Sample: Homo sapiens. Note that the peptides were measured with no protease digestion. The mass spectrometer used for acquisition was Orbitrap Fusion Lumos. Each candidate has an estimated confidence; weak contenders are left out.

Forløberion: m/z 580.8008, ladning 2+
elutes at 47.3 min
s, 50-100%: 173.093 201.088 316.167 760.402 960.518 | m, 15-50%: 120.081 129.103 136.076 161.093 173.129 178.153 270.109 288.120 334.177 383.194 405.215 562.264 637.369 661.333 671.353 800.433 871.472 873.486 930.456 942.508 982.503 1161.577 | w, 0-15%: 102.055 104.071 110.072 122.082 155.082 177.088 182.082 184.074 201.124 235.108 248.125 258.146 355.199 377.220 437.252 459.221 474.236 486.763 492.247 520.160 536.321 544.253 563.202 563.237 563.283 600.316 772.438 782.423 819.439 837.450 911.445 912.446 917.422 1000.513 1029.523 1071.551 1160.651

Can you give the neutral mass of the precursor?
With 1.00728 as the proton mass, (m/z − 1.00728) × 2 = 1159.587 Da.

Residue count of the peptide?
11 amino acid residues.

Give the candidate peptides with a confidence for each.
AESIVVHTYAA - high, 99%

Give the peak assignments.
960.52	y9
201.09	b2
173.09	a2
760.40	y7
562.26	y5
661.33	y6
288.12	b3
270.11	b3-H2O
136.08	Y immonium
873.49	y8
982.50	b9-H2O
161.09	y2
942.51	y9-H2O
173.13	internal-SI-CO
383.19	b4-H2O
235.11	internal-YA
1071.55	b10
1000.51	b9
201.12	internal-SI
837.45	b8
102.06	E immonium
819.44	b8-H2O
110.07	H immonium
437.25	internal-VVHT
544.25	y5-H2O